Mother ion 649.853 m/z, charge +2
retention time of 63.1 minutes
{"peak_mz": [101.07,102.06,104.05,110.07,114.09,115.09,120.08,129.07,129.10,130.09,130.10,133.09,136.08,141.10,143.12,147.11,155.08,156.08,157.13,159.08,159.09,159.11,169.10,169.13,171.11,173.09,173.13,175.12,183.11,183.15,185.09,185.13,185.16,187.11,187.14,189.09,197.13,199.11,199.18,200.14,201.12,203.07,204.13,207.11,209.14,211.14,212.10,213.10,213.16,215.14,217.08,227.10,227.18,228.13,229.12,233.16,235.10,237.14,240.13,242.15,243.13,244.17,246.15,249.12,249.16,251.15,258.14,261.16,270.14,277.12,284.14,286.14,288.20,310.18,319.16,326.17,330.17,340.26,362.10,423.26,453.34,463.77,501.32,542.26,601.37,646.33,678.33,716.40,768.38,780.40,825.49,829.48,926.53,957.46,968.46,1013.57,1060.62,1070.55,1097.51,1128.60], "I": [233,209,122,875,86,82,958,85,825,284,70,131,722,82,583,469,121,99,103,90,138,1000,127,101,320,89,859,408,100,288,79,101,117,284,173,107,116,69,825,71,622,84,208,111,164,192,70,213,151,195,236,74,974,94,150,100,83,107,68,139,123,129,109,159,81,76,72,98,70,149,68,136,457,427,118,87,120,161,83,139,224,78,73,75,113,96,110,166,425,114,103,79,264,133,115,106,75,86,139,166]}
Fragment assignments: {"143.12": "a2", "171.11": "b2", "175.12": "y1", "258.14": "a3", "286.14": "b3", "288.20": "y2", "463.77": "y8++", "601.37": "y5", "716.40": "y6", "829.48": "y7", "926.53": "y8", "1013.57": "y9", "1128.60": "y10"}
Leading candidate: AVDSPIDVVDLR (confidence 0.90)
Mods: none
Calculated mass: 1297.6878 Da
Share of listed intensity explained: 14%
Bonds covered: 8 of 11
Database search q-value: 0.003
Taxon: Drosophila melanogaster

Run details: Origin (species): Drosophila melanogaster. The digesting enzyme was trypsin. Fragmentation was carried out by HCD, with Q Exactive as the instrument.